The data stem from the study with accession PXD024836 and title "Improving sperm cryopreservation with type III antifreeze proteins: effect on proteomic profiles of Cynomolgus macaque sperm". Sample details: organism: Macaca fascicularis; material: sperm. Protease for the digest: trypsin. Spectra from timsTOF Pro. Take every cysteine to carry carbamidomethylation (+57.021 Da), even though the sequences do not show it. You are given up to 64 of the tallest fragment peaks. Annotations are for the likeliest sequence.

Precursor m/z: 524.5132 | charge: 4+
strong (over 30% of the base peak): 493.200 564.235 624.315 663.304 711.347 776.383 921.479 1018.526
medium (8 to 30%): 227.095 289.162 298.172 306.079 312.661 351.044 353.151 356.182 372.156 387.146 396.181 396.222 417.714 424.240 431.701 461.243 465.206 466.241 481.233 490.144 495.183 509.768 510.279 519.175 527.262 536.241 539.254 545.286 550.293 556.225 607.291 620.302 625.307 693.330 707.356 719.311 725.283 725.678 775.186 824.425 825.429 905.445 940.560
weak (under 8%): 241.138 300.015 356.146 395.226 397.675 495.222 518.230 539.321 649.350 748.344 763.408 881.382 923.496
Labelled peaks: 289.162 y2 +NR; 527.262 y4 +HT; 624.315 y5 +P; 312.661 y5++; 711.347 y6 +S; 356.182 y6++; 824.425 y7 +L; 921.479 y8 +P; 461.243 y8++; 1018.526 y9 +P; 509.768 y9++; 356.146 b3 +PEE; 493.200 b4 +H; 564.235 b5 +A; 663.304 b6 +V; 776.383 b7 +L; 539.254 b10++ +VSD; 607.291 y5-NH3; 693.330 y6-H2O; 465.206 a4; 536.241 a5; 298.172 PLS internal; 353.151 HTN internal; 395.226 PPLS internal
Likeliest peptide: PEEHAVLVSDPPLSPHTNR
Reliability: 99%
Molecular formula: C91H143N27O30
Calculated monoisotopic mass: 2094.0494 Da
Precursor mass error: -12.3 ppm
Intensity explained: 66%
Measured neutral mass: 2094.024 Da
Specificity: one end was not made by the enzyme
Residues whose order the peaks leave open: P1-E3, V8-D10, H16-T17, N18-R19